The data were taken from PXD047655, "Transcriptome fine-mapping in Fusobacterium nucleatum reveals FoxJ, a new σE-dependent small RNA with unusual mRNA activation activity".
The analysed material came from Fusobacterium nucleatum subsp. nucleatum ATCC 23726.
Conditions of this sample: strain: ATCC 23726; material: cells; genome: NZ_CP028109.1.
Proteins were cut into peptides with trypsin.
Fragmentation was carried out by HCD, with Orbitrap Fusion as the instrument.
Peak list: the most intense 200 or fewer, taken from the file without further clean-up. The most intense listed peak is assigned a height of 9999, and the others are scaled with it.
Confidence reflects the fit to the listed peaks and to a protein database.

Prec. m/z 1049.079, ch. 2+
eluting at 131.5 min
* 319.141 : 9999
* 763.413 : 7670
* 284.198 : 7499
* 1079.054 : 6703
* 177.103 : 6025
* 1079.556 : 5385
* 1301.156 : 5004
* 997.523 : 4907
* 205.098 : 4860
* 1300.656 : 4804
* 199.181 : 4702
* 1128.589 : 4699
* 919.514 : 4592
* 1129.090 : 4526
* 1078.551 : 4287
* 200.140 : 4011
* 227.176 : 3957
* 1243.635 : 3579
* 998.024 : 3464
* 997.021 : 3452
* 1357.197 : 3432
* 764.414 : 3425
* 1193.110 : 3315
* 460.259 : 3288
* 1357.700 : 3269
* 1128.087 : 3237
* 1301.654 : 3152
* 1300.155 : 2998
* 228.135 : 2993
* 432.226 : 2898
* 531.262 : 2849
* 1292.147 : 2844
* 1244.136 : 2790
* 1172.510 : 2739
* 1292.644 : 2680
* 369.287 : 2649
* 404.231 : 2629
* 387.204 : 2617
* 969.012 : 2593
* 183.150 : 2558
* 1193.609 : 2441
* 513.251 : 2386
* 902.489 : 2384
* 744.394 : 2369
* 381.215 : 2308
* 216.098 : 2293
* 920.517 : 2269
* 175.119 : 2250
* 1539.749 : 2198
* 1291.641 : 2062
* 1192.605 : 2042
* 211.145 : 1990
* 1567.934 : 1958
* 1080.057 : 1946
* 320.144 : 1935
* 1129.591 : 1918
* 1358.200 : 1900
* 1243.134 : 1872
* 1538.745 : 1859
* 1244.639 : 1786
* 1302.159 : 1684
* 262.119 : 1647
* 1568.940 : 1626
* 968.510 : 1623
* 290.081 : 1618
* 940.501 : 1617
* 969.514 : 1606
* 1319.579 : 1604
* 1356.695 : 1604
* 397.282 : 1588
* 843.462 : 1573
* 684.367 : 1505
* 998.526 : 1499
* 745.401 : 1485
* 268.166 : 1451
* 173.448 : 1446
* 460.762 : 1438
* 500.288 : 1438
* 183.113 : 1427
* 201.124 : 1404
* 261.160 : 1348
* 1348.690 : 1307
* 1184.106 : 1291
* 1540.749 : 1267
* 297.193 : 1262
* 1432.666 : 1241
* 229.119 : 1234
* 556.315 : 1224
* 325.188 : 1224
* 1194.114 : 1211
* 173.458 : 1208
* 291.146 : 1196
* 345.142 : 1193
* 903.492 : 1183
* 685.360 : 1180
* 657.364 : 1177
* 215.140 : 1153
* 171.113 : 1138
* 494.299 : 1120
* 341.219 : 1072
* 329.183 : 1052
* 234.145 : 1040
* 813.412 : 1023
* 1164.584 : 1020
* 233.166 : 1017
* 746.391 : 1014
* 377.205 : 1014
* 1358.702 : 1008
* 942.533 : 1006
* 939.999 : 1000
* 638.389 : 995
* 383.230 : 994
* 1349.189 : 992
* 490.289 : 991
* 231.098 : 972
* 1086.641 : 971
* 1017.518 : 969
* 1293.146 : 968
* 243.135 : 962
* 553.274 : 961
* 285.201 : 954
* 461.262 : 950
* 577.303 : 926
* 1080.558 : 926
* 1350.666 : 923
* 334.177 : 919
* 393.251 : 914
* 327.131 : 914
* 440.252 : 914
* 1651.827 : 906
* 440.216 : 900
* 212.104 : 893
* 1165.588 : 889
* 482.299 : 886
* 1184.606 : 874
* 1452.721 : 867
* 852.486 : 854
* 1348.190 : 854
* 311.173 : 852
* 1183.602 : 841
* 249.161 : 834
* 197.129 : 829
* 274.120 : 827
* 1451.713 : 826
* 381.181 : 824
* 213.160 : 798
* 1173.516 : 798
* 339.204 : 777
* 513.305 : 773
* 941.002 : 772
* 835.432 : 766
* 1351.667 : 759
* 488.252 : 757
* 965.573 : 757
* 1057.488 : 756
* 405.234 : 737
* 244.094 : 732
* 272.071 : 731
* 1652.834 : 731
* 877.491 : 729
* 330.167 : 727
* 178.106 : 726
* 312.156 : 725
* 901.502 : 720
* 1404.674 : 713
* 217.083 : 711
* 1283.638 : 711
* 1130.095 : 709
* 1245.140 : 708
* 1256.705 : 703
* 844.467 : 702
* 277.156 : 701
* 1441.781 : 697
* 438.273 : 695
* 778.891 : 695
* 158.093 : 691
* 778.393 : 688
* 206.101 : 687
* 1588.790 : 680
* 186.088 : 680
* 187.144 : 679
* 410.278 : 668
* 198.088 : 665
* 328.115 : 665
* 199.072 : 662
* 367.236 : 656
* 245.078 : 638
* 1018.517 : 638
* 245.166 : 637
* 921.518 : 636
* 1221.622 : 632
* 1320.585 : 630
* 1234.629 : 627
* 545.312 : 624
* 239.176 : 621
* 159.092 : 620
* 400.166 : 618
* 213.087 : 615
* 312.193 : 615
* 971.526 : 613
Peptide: LIGIITDNSDIVVSYIFSK
Certainty: 90%
Chemical formula: C97H157N21O30
Bond coverage: 10 of 18
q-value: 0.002
Protein match: Probable septum site-determining protein MinC (minC, Q8RGV2)
Position in protein: 64-82
Measured neutral mass: 2096.143 Da
Peak assignments: 234.145: y2; 381.215: y3; 494.299: y4; 657.364: y5; 744.394: y6; 843.462: y7; 942.533: y8; 227.176: b2; 284.198: b3; 397.282: b4; 199.181: a2; 369.287: a4; 285.201: b3 isotope; 745.401: y6 isotope; 844.467: y7 isotope